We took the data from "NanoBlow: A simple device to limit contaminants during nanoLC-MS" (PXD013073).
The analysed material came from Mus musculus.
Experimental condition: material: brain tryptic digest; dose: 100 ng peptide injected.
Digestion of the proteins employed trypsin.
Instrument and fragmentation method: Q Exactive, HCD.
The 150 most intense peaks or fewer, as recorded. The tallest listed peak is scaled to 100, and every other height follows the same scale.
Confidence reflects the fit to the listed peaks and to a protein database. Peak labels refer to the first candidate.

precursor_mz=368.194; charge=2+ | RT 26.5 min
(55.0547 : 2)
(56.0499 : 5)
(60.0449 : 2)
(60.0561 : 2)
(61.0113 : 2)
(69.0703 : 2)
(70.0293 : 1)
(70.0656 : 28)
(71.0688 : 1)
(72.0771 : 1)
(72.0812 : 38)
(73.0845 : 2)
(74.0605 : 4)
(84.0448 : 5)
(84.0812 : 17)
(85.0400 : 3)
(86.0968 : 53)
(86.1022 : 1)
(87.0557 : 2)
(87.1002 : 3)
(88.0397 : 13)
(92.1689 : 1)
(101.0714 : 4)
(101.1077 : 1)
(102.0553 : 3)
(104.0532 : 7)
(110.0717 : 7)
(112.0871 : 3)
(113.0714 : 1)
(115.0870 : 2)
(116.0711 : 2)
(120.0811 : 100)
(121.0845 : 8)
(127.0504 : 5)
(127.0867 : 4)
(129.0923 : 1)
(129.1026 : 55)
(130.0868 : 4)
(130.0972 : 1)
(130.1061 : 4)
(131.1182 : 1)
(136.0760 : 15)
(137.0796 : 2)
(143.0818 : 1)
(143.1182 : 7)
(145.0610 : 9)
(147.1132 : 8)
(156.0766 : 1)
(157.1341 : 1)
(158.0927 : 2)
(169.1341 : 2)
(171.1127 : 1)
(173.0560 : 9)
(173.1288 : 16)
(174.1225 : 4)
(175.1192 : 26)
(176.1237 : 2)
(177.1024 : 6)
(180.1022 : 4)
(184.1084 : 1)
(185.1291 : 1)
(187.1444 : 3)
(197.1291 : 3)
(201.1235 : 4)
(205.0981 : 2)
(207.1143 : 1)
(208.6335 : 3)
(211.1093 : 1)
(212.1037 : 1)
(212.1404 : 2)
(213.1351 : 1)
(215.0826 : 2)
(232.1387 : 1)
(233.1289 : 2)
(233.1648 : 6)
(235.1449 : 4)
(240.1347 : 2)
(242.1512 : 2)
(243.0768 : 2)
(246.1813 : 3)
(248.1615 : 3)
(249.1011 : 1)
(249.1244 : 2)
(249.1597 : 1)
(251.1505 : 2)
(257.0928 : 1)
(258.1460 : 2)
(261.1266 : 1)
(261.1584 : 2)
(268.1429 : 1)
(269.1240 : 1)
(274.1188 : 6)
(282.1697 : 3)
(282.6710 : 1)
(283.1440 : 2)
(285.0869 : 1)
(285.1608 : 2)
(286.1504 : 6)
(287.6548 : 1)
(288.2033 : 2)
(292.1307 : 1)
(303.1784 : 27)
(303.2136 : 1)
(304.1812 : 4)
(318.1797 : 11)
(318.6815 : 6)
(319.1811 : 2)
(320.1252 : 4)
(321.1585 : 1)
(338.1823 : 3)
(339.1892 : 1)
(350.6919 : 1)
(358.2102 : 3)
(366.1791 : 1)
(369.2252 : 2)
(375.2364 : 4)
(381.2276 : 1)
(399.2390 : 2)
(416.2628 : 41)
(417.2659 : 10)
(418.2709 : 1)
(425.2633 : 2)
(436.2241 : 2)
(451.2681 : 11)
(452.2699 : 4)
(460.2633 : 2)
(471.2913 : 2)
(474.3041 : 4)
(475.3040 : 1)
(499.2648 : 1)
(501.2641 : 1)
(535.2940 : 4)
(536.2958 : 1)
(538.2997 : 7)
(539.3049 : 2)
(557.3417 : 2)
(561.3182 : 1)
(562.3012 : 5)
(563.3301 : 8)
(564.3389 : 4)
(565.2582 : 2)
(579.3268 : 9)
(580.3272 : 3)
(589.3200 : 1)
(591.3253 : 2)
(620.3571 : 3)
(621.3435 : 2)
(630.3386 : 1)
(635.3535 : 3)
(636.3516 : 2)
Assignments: 60.0449 (a1), 74.0605 (Imm-T), 86.0968 (Imm-L/I), 87.1002 (Imm-L/I isotope), 104.0532 (Imm-M), 112.0871 (Imm-R-17), 158.0927 (y1-17), 175.1192 (y1), 176.1237 (y1 isotope), 208.6335 (y4^2+), 232.1387 (y2), 242.1512 (int(LAG)), 286.1504 (y3-17), 292.1307 (a3), 303.1784 (y3), 304.1812 (y3 isotope), 320.1252 (b3), 399.2390 (y4-17), 416.2628 (y4), 417.2659 (y4 isotope), 418.2709 (y4 2nd isotope), 630.3386 (y6-18)
Peptide candidates:
#1 SMTLAGR, probability 80%
#2 another sequence or form, probability 20%
Neutral mass: 734.373 Da